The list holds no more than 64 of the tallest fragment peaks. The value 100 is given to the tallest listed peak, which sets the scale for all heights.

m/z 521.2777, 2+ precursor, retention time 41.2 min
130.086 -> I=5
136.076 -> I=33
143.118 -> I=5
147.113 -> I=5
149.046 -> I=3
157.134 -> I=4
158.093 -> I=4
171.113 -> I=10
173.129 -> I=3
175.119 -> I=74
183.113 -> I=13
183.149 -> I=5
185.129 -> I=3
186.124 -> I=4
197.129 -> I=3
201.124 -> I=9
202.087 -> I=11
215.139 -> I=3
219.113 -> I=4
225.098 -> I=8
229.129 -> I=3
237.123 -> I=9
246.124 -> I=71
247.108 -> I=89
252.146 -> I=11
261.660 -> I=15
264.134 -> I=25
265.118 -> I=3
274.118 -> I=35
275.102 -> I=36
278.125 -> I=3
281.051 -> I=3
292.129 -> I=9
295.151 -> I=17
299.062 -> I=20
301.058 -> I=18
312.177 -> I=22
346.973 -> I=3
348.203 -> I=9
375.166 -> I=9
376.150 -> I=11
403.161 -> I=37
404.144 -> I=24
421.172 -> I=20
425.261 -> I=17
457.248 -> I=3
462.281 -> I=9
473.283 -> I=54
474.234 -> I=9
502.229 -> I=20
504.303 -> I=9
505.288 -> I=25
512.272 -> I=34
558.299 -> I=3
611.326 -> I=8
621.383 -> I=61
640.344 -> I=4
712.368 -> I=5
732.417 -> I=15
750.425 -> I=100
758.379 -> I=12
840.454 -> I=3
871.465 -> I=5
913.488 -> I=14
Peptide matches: {"QYEVPLHR": "99%"}
Modified residues: none
Calculated mass: 1040.5403 Da
Protein match: Malic enzyme (KK1_035616, A0A151RKB6)
Protein positions: 102-109
Order not shown by the fragments: none
Peak identities:
- 136.076: imm(Y)
- 158.093: y1-17
- 175.119: y1
- 197.129: int VP
- 261.660: y4(2+)
- 264.134: a2
- 274.118: b2-18
- 275.102: b2-17
- 292.129: b2
- 295.151: y2-17
- 312.177: y2
- 348.203: int PLH
- 403.161: b3-18
- 404.144: b3-17
- 421.172: b3
- 425.261: y3
- 457.248: y7(2+)
- 502.229: b4-18
- 504.303: y4-18
- 505.288: y4-17
- 512.272: precursor-18(2+)
- 621.383: y5
- 712.368: b6-18
- 732.417: y6-18
- 750.425: y6
- 913.488: y7

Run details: Origin (species): Cajanus cajan. Sample conditions: material: leaf. For digestion, trypsin was used. These spectra were measured on Q Exactive HF.